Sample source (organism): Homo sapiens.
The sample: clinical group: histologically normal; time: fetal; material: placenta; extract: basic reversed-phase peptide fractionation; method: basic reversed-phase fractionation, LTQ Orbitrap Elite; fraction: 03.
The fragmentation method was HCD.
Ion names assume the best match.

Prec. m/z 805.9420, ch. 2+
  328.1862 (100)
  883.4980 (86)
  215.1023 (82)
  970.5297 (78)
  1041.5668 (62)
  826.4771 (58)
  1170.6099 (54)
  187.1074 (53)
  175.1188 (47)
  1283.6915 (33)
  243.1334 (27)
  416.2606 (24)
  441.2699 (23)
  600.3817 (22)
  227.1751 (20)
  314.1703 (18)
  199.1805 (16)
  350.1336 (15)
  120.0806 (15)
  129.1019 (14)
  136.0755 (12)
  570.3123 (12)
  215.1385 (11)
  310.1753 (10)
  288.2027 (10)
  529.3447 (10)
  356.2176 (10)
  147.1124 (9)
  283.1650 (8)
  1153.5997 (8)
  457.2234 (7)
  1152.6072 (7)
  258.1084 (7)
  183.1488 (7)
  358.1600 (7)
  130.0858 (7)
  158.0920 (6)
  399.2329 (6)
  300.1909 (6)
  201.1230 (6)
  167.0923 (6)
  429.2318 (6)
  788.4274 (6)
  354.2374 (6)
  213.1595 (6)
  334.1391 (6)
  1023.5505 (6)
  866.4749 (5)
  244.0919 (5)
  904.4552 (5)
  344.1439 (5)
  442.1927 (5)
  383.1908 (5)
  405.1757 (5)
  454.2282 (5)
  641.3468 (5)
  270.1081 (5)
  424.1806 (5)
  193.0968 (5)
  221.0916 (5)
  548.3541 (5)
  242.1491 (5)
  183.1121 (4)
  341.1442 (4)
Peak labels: 158.0920 (y(1)-NH3), 175.1188 (y(1)), 187.1074 (a(2)), 199.1805 (IL-CO internal), 213.1595 (VI internal), 215.1023 (b(2)), 215.1385 (LE-CO internal), 227.1751 (IL internal), 242.1491 (IQ internal), 243.1334 (LE internal), 288.2027 (y(2)), 300.1909 (a(3)), 310.1753 (b(3)-H2O), 314.1703 (LEA internal), 328.1862 (b(3)), 356.2176 (ILE internal), 399.2329 (y(3)-NH3), 416.2606 (y(3)), 441.2699 (b(4)), 529.3447 (y(4)), 570.3123 (b(5)), 600.3817 (y(5)), 641.3468 (b(6)), 826.4771 (y(7)), 866.4749 (y(8)-NH3), 883.4980 (y(8)), 970.5297 (y(9)), 1023.5505 (y(10)-H2O), 1041.5668 (y(10)), 1152.6072 (y(11)-H2O), 1170.6099 (y(11)), 1283.6915 (y(12))
Top candidate: DVILEASGPEAIQIR
Match confidence: 99%
Alternative assignments: none found
Mods: none
Calculated mass: 1609.8675 Da
Protein's organism: Homo sapiens
Order taken from the database: D1-V2, P9-E10